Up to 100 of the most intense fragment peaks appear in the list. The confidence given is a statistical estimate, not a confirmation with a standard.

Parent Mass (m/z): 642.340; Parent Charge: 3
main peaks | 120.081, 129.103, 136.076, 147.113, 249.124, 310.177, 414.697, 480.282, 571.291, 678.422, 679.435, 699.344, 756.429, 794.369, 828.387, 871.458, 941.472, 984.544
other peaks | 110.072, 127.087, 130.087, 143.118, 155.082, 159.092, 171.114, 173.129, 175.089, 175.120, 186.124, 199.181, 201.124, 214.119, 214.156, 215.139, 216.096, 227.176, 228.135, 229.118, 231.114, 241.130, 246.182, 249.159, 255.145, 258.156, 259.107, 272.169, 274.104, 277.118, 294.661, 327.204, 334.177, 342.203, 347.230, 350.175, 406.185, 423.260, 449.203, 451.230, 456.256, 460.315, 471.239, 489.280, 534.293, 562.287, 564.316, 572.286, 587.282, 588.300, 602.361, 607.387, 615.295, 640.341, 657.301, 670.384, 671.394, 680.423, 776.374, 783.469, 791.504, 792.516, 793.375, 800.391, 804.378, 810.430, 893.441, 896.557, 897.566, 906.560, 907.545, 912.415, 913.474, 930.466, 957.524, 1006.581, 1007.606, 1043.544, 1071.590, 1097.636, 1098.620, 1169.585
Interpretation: TRPTDQELLDLYGLYK [firm, 99%]
Mods: none
Molecular formula: C87H137N21O28
Calculated monoisotopic mass: 1923.9942 Da
Backbone bonds with an ion: 11 of 15
Explained peaks: {"147.113": "y1", "310.177": "y2", "423.260": "y3", "480.282": "y4", "756.429": "y6", "871.458": "y7", "984.544": "y8", "1097.636": "y9", "258.156": "b2", "456.256": "b4", "699.344": "b6", "350.175": "b6++", "828.387": "b7", "414.697": "b7++", "941.472": "b8", "471.239": "b8++", "1169.585": "b10", "129.103": "y1-H2O", "130.087": "y1-NH3", "241.130": "b2-NH3", "406.185": "b7-NH3++", "800.391": "a7", "913.474": "a8", "143.118": "int. GL-CO", "171.114": "int. GL", "199.181": "int. LL-CO", "201.124": "int. LD-CO", "227.176": "int. LL", "229.118": "int. LD", "334.177": "int. LYG", "342.203": "int. LLD", "449.203": "int. DLYG", "136.076": "Imm-Y"}
Likely interfering peptide: EFTNLAFITVK, 2+, precursor 641.86. Ions: y2 246.182, b2 277.118, y3 347.230, y4 460.315, y5 607.387, y6 678.422, y7 791.504

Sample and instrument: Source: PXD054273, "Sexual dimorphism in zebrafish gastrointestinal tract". The sample material stems from Danio rerio. The sample: material: gastrointestinal tract. Peptides were produced with trypsin as the protease. Recorded with HCD fragmentation (instrument: Q Exactive HF).